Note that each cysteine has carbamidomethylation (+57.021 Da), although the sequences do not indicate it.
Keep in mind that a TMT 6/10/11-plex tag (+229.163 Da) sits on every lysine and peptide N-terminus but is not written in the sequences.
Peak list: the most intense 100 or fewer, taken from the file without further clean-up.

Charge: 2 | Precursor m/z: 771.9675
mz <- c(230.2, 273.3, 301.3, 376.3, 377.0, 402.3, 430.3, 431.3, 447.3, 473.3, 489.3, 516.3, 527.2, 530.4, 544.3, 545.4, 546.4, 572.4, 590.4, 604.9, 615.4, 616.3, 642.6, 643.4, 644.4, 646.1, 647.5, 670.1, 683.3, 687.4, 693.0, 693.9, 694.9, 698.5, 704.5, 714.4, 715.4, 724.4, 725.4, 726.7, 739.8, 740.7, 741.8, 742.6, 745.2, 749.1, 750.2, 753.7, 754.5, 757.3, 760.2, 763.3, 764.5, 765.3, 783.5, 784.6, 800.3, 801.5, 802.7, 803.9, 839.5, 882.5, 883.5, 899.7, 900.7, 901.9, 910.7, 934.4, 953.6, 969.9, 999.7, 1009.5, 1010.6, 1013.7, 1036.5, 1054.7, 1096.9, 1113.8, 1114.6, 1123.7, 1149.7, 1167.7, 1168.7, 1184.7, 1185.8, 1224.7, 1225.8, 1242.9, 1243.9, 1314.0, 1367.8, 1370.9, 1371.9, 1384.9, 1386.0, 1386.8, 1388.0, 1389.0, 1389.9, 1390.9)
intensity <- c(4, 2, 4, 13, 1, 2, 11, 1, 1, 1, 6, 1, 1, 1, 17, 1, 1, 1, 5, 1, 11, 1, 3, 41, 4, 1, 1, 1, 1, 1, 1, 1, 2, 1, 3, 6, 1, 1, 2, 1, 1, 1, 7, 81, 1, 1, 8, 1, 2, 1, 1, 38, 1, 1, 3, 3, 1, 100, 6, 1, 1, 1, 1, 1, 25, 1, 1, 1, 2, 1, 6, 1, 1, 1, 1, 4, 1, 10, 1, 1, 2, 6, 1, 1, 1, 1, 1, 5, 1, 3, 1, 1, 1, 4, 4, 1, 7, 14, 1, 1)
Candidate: AENVVPNTLK
How sure: 99%
Theoretical neutral mass: 1541.9183 Da; Share of listed intensity explained: 78%; Protein: 40S ribosomal protein S10 (PAPYR_6032, A0ABQ8UG20); Location: 154-163; Order not fixed by the main ion series: none
Peak assignments: 801.5 -> y5+ | 742.6 -> b5+ | 643.4 -> b4+ | 763.3 -> precursor-H2O++ | 900.7 -> y6+ | 544.3 -> b3+ | 376.3 -> y1+ | 615.4 -> a4+ | 430.3 -> b2+ | 1113.8 -> y8+ | 802.7 -> y5+ iso1 | 999.7 -> y7+ | 489.3 -> y2+ | 1167.7 -> b9+ | 714.4 -> a5+ | 1242.9 -> y9+ | 590.4 -> y3+ | 1054.7 -> b8+ | 301.3 -> b1+ | 644.4 -> b4+ iso1 | 783.5 -> y5-H2O+ | 704.5 -> y4+ | 953.6 -> b7+ | 402.3 -> a2+ | 901.9 -> y6+ iso1 | 545.4 -> b3+ iso1 | 1168.7 -> b9+ iso1 | 1114.6 -> y8+ iso1 | 431.3 -> b2+ iso1 | 1243.9 -> y9+ iso1

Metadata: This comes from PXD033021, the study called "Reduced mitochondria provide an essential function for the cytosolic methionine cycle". This sample is of Paratrimastix pyriformis origin. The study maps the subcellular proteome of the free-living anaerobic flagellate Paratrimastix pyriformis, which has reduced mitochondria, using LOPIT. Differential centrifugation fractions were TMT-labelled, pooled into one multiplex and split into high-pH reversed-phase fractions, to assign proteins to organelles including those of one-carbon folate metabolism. Experimental condition: material: cells; tmt channels: differential centrifugation subcellular fractions (LOPIT). The protease used was trypsin. Acquired on Orbitrap Fusion with CID. Fragment masses are of low resolution, good to about 0.5 m/z.